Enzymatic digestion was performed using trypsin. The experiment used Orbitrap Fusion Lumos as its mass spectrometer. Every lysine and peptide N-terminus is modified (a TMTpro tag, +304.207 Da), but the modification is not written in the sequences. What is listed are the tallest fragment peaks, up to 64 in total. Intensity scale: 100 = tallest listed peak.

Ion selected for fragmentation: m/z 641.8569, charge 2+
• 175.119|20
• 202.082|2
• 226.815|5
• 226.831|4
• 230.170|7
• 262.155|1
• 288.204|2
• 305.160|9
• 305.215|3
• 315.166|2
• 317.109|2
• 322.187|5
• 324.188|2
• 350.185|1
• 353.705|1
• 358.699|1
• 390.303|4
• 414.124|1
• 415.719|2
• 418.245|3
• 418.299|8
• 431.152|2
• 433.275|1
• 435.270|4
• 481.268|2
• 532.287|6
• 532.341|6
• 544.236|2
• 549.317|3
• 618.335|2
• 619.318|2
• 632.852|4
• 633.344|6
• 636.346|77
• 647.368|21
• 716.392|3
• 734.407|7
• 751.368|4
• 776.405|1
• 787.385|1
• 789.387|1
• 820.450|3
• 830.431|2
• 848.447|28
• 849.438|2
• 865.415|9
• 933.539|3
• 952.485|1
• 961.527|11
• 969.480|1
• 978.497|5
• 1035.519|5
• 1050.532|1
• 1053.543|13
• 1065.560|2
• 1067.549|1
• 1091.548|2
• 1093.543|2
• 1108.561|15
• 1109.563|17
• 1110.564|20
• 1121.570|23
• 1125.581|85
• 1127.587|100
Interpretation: LNDSNLFR (secure)
Modified residues: only the fixed ones
Monoisotopic mass: 1281.7002 Da
Error: -0.7 ppm
Intensity explained: 42%
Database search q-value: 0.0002
Order taken from the database: none
Peak identities:
y1	175.119
y2	322.187
y3	435.270
y4	549.317
y5	636.346
y6	751.368
y7	865.415
b1	418.299
b2	532.341
b3	647.368
b5	848.447
b6	961.527
y2-NH3	305.160
y3-NH3	418.245
y4-NH3	532.287
y5-H2O	618.335
y5-NH3	619.318
b4-H2O	716.392
b5-H2O	830.431
a1	390.303
a5	820.450
prec-H2O^2+	632.852
prec-NH3^2+	633.344
int. SN	202.082
int. SNL	315.166
int. NDS	317.109
int. NDSN	431.152
intact tag	305.215